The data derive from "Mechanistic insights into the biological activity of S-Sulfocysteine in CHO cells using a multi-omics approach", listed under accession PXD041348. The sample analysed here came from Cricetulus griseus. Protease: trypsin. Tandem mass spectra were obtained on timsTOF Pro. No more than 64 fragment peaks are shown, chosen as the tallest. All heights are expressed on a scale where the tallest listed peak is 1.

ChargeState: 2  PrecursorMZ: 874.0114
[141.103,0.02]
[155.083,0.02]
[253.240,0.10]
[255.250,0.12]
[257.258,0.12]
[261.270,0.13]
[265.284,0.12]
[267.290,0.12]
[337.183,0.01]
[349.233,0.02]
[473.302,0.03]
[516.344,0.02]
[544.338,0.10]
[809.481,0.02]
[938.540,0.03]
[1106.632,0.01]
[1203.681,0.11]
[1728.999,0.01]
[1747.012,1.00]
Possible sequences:
#1 [+304.2071]-PAAPPAPGPGQLTLR, probability 90%
Modifications: a TMTpro tag on the N-terminus
Chemical formula: C73[13C]7H132N20[15N]2O21
Theoretical neutral mass: 1746.0113 Da
Mass error: -1.7 ppm
Share of listed intensity explained: 62%
Precursor neutral mass: 1746.008 Da
Fragment annotation: b2 473.302, a3 516.344, b3 544.338, b6 809.481, y9 938.540, y11 1106.632, y12 1203.681, precursor 1747.012